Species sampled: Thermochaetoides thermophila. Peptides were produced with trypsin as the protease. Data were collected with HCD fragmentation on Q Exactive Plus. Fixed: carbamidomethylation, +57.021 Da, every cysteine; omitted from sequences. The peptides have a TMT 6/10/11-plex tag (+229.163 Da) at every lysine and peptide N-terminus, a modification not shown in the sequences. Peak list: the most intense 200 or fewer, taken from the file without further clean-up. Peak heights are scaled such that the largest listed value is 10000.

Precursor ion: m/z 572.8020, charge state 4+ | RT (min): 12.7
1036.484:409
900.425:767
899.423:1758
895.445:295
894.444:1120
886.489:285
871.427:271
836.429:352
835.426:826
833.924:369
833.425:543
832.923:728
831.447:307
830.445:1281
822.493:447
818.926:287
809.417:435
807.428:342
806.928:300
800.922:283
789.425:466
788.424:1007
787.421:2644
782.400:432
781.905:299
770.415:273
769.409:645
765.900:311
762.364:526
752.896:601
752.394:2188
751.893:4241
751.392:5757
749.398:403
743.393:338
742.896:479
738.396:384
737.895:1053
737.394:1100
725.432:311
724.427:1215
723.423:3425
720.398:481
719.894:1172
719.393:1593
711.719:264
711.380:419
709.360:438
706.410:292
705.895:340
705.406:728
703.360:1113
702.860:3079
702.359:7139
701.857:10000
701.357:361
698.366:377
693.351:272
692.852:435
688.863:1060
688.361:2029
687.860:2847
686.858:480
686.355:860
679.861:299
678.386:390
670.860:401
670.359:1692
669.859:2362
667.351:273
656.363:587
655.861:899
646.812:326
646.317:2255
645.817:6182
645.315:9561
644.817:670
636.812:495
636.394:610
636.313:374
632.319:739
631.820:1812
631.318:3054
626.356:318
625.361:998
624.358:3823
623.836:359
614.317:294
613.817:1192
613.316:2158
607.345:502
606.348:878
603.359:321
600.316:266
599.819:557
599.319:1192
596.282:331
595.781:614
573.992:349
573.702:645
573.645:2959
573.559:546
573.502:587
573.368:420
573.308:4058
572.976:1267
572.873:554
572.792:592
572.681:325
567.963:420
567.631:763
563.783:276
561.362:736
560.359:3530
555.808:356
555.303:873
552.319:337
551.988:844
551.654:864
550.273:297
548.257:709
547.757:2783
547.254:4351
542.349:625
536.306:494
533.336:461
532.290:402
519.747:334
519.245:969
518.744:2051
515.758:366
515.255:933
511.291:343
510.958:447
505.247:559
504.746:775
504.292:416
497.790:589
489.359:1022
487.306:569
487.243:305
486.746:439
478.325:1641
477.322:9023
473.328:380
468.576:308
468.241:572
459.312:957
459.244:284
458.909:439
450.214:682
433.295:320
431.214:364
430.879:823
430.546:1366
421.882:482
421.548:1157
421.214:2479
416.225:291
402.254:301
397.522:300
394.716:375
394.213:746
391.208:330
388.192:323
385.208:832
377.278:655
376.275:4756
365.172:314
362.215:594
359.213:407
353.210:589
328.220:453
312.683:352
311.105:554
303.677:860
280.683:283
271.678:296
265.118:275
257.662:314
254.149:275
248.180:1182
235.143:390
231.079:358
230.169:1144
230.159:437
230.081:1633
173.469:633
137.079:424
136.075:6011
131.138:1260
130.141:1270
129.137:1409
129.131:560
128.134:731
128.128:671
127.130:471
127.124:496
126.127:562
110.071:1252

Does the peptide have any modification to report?
Yes, the following: oxidation on M3 and oxidation on M15.

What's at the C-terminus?
That is lysine (K).

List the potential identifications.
{"EAM[+15.9949]GGAHHGPVLVYM[+15.9949]TK": "secure"}

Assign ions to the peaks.
immonium H 110.071 | reporter ion 126.127 | reporter ion 127.124 | reporter ion 127.130 | reporter ion 128.128 | reporter ion 128.134 | reporter ion 129.131 | reporter ion 129.137 | reporter ion 130.141 | reporter ion 131.138 | immonium Y 136.075 | immonium Y 13C 137.079 | y2-H2O++ 230.159 | cleaved tag 230.169 | int GPV 254.149 | y3-CH4SO++ 280.683 | y3-H2O++ 303.677 | int YM[+15.9949] 311.105 | y3++ 312.683 | b1 359.213 | y4-CH4SO++ 362.215 | b9+++ 365.172 | y1 376.275 | y1 13C 377.278 | y4-H2O++ 385.208 | int HGPV 391.208 | y4++ 394.213 | y4++ 13C 394.716 | b10+++ 397.522 | a2 402.254 | b11+++ 430.546 | b11+++ 13C 430.879 | b11+++ 13C2 431.214 | b7++ 450.214 | y2-H2O 459.312 | b12+++ 468.241 | b12+++ 13C 468.576 | y2 477.322 | y2 13C 478.325 | b8++ 518.744 | b8++ 13C 519.245 | b8++ 13C2 519.747 | b9++ 547.254 | b9++ 13C 547.757 | b9++ 13C2 548.257 | y3-CH4SO 560.359 | y3-CH4SO 13C 561.362 | b10++ 595.781 | b10++ 13C 596.282 | y3-H2O 606.348 | y3 624.358 | y3 13C 625.361 | b11-H2O++ 636.313 | b11-H2O++ 13C 636.812 | b11++ 645.315 | b11++ 13C 645.817 | b11++ 13C2 646.317 | b12-H2O++ 692.852 | b12-H2O++ 13C 693.351 | b6-CH4SO 698.366 | b12++ 701.857 | b12++ 13C 702.359 | b12++ 13C2 702.860 | b12++ 13C3 703.360 | y4-CH4SO 723.423 | y4-CH4SO 13C 724.427 | y4-CH4SO 13C2 725.432 | b13++ 751.392 | b13++ 13C 751.893 | b13++ 13C2 752.394 | b13++ 13C3 752.896 | b6 762.364 | y4-H2O 769.409 | y4-H2O 13C 770.415 | y4 787.421 | y4 13C 788.424 | y4 13C2 789.425 | y5-CH4SO 822.493 | b14++ 832.923 | b14++ 13C 833.425 | b14++ 13C2 833.924 | b7-CH4SO 835.426 | b7-CH4SO 13C 836.429 | a7 871.427 | y5 886.489 | b7 899.423 | b7 13C 900.425 | b8 1036.484

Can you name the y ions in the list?
y1, y2, y3, y4 and y5.

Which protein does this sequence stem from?
lytic cellulose monooxygenase (C4-dehydrogenating) (CTHT_0022130, G0S408, Chaetomium thermophilum), residues 92 to 108.